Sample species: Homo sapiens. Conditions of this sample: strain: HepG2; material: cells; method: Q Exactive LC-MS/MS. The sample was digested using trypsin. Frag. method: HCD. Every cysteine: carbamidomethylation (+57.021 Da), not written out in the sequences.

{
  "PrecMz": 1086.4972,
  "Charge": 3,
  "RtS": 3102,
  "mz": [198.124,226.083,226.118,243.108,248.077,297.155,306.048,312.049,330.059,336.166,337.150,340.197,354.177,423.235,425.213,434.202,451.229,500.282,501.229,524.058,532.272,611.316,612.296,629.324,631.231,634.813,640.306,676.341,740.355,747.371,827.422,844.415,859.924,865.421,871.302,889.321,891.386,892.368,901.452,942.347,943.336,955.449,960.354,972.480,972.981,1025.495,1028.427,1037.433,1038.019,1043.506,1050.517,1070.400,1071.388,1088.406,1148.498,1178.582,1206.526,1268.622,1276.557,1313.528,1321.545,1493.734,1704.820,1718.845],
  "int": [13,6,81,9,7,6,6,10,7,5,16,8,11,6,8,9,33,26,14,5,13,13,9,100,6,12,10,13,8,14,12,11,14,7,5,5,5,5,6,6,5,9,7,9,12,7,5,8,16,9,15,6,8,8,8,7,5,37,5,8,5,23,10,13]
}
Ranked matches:
- DGGGENTEEAQPQPQ[+0.9840]PQPQPQAQSQPPSSNK: 60%
- DGGGENTEEAQPQPQPQPQPQAQSQPPSSNK isolated at M+1: 30%
Protein: Serine/threonine-protein phosphatase 2A 56 kDa regulatory subunit delta isoform (PPP2R5D, Q14738) | Observed mass: 3256.470 Da
Identified fragments for the first candidate:
mz,ion
198.124,int. QP-CO
226.118,int. QP
297.155,int. AQP
354.177,int. QPQ
425.213,int. AQPQ
451.229,int. QPQP
532.272,y5
611.316,y6-H2O
612.296,y6-NH3
629.324,y6
631.231,b7
634.813,y12^2
640.306,int. PQAQSQ
676.341,int. PQPQPQ
740.355,y7-NH3
747.371,y14^2
844.415,y8
859.924,y16^2
871.302,b9-H2O
889.321,b9
942.347,b10-H2O
943.336,b10-NH3
955.449,y9-NH3
960.354,b10
972.480,y9
972.981,y18^2
1025.495,y10-H2O
1043.506,y10
1070.400,b11-H2O
1071.388,b11-NH3
1088.406,b11
1268.622,y12
1313.528,b13
1493.734,y14
1718.845,y16